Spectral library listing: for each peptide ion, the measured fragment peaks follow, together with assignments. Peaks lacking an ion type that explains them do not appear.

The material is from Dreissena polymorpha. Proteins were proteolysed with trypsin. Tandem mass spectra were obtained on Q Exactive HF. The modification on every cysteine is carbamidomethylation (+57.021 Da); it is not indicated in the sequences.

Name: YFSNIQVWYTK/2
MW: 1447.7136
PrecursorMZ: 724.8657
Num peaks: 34
101.07 6 immonium Q
120.08 86 immonium F
129.10 29 y1-18
130.09 11 y1-17
136.08 100 immonium Y
147.11 19 y1
159.09 8 immonium W
200.14 10 internal NI-28
202.08 12 internal SN
228.13 6 internal NI
230.15 3 y2-18
242.15 8 internal IQ
248.16 21 y2
283.14 75 a2
286.15 2 internal VW
297.15 3 internal SNI-18
311.14 18 b2
315.17 7 internal SNI
341.22 2 internal IQV
349.15 2 internal FSN
398.17 3 b3
411.22 16 y3
414.21 4 internal QVW
443.22 3 internal SNIQ
580.28 2 y4-17
597.30 30 y4
696.37 12 y5
806.42 7 y6-18
807.40 7 y6-17
824.43 14 y6
937.52 3 y7
1051.55 4 y8
1121.56 3 y9-17
1138.60 20 y9
Assignment confidence: 99%

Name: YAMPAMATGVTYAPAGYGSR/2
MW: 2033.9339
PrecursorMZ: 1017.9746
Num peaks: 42
141.10 13 internal PA-28
158.09 2 y1-17
169.10 45 internal PA
175.12 15 y1
201.12 2 internal VT
203.08 2 internal AM
207.11 23 a2
226.12 3 internal PAG
235.11 47 b2
240.13 6 internal APA
262.15 3 y2
300.14 43 internal AMP
319.17 8 y3
329.18 2 internal ATGV
332.16 8 internal YAP
366.15 3 b3
371.17 32 internal AMPA
431.18 3 internal MPAM
435.20 2 a4
463.20 3 b4
472.22 8 internal PAMAT
506.24 6 a5
529.25 8 internal PAMATG
534.24 13 b5
539.25 9 y5
610.30 7 y6
689.33 2 y7-18
690.32 11 y7-17
707.35 69 y7
761.36 4 y8-17
778.38 44 y8
826.39 3 y17-18(2+)
941.45 31 y9
1042.50 100 y10
1141.56 24 y11
1198.59 76 y12
1281.61 3 y13-18
1299.63 85 y13
1370.67 71 y14
1501.71 27 y15
1572.76 12 y16
1669.80 44 y17
Assignment confidence: 99%

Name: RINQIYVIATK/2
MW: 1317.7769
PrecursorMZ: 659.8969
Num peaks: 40
101.07 10 immonium Q
129.10 100 y1-18
130.09 35 y1-17
136.08 55 immonium Y
147.11 64 y1
155.08 4 internal AT-18
157.13 4 internal IA-28
173.09 4 internal AT
185.13 5 internal IA
185.17 5 internal VI-28
200.14 19 internal IN-28
213.16 3 internal VI
228.13 5 internal IN
230.15 19 y2-18
248.16 60 y2
253.17 3 b2-17
301.19 4 y3-18
313.19 9 b5(2+)
319.20 36 y3
394.72 22 b6(2+)
414.27 2 y4-18
432.28 10 y4
444.26 14 b7(2+)
512.29 13 b4
597.38 4 a5
625.38 31 b5
650.89 10 precursor-18(2+)
651.39 12 precursor-17(2+)
771.42 3 b6-17
788.44 49 b6
859.52 31 a7
870.48 5 b7-17
887.51 92 b7
972.60 32 a8
983.57 3 b8-17
1000.60 41 b8
1043.64 23 a9
1071.63 30 b9
1144.68 11 y10-18
1172.68 9 b10
Assignment confidence: 99%

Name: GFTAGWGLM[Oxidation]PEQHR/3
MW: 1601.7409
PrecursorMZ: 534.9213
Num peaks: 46
120.08 62 immonium F
143.12 2 internal GL-28
145.10 13 internal TA-28
159.09 22 immonium W
171.11 4 internal GL
173.09 9 internal TA
175.12 17 y1
177.10 68 a2
187.09 2 b2-18
205.10 20 b2
212.10 2 internal TAG-18
216.11 8 internal GW-28
227.10 1 internal PE
230.11 1 internal TAG
244.11 13 internal GW
249.12 2 internal FT
261.13 1 internal LM[Oxidation]
288.13 21 b3-18
301.13 11 internal GWG
306.14 8 b3
312.18 8 y2
318.15 2 internal GLM[Oxidation]
333.67 9 y5(2+)
357.19 2 internal WGL
359.17 2 b4-18
372.17 5 internal AGWG
375.19 5 y6-64(2+)
407.19 5 y6(2+)
416.19 3 b5-18
440.24 14 y3
460.24 2 y8-64(2+)
492.23 2 y8(2+)
569.28 6 y4
581.79 6 y10-64(2+)
613.80 2 y10(2+)
648.33 2 y5-18
649.31 8 y11(2+)
659.29 8 b7-18
666.33 100 y5
749.36 18 y6-64
772.38 6 b8-18
813.36 14 y6
862.45 5 y7-64
919.47 22 y8-64
926.44 2 y7
983.46 10 y8
Assignment confidence: 99%

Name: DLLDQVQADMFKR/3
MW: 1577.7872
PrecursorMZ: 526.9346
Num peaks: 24
120.08 18 immonium F
175.12 15 y1
200.14 3 internal QV-28
201.12 100 a2
211.11 2 b2-18
216.10 2 internal DQ-28
228.13 2 internal QV
229.12 23 b2
244.09 25 internal DQ
343.16 3 internal DQV
357.18 16 internal LDQ
439.22 2 b4-18
439.71 3 y7-17(2+)
450.28 2 y3
552.79 4 y9-18(2+)
553.28 2 y9-17(2+)
581.32 12 y4
696.35 7 y5
767.39 21 y6
877.43 2 y7-18
878.42 6 y7-17
895.45 27 y7
994.52 15 y8
1122.58 2 y9
Assignment confidence: 99%